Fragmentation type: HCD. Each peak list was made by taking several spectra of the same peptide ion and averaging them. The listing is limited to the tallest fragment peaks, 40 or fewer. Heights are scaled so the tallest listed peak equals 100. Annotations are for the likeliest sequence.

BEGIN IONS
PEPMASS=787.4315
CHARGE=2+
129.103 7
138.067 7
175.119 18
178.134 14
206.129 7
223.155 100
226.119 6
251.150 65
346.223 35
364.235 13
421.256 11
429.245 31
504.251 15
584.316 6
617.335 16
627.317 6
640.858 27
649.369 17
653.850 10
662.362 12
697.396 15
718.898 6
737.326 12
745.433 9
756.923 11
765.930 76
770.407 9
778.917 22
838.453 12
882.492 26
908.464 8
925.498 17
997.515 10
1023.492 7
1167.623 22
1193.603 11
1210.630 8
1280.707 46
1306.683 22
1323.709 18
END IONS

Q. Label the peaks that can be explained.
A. 175.119 is y1 +R, 504.251 is y4 +SNQ, 617.335 is y5 +I, 925.498 is y7 +HK[+43.0058], 1210.630 is y10 +GLD, 1323.709 is y11 +L, 662.362 is y11++, 718.898 is y12++ +I, 251.150 is b2 +HI, 364.235 is b3 +L, 421.256 is b4 +G, 649.369 is b6 +LD, 908.464 is y7-NH3, 1023.492 is y8-NH3, 1193.603 is y10-NH3, 1306.683 is y11-NH3, 653.850 is y11-NH3++, 346.223 is b3-H2O, 223.155 is a2, 778.917 is prec-NH3++

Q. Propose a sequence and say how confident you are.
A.
* HILGLDHK[+43.0058]ISNQR (prob. 99%)

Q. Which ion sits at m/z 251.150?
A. m/z 251.150 is b2: the first 2 residues (HI), charge 1+.

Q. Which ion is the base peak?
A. That's a2 at m/z 223.155, in other words the first 2 residues (HI), charge 1+, minus CO.

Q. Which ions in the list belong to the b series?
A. b2, b3, b4 and b6.

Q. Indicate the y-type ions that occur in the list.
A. y1, y4, y5, y7, y10, y11 and y12.